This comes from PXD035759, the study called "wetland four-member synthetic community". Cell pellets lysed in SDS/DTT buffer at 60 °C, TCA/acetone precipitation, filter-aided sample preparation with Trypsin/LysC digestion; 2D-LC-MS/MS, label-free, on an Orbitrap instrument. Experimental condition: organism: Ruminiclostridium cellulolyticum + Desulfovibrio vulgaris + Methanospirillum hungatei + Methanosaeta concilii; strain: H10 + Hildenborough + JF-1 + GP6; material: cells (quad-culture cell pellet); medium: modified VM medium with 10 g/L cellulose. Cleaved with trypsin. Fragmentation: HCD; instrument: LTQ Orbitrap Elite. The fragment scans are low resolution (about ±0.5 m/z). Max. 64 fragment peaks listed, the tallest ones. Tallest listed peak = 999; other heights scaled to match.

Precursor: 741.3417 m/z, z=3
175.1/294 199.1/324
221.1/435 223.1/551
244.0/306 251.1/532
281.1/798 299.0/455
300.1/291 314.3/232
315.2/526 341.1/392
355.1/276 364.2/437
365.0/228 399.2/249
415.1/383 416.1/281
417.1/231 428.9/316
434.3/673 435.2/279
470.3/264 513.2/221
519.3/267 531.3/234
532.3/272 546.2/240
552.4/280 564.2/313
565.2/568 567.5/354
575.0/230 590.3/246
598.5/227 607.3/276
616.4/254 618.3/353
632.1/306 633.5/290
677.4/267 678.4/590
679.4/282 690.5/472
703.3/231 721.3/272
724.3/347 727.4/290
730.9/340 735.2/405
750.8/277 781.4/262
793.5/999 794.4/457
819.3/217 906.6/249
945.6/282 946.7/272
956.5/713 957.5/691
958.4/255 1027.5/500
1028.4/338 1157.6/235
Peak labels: 175.1 y1 +R; 434.3 y3 +MQ; 565.2 y4 +M; 678.4 y5 +L; 793.5 y6 +D; 956.5 y7 +Y; 1027.5 y8 +A; 251.1 b2 +SY; 364.2 b3 +L; 564.2 b5 +AE; 677.4 b6 +I; 598.5 b11++; 546.2 b5-H2O; 223.1 a2; 794.4 y6 M+1; 1028.4 y8 M+1
Ranking: {"SYLAEITSSNEAYDLMMQR": "99%"}
Modified residues: none
Elemental formula: C94H148N24O34S2
Theoretical neutral mass: 2221.0031 Da
Matched intensity: 34%
Source protein: Peptidase C45 acyl-coenzyme A:6-aminopenicillanic acid acyl-transferase (Ccel_3232, B8I0W6)
Residues: 78-96
Precursor neutral mass: 2221.003 Da
Peptide ends: one end was not made by the enzyme
Order not fixed by the main ion series: S1-Y2, A4-E5, T7-E11, M17-Q18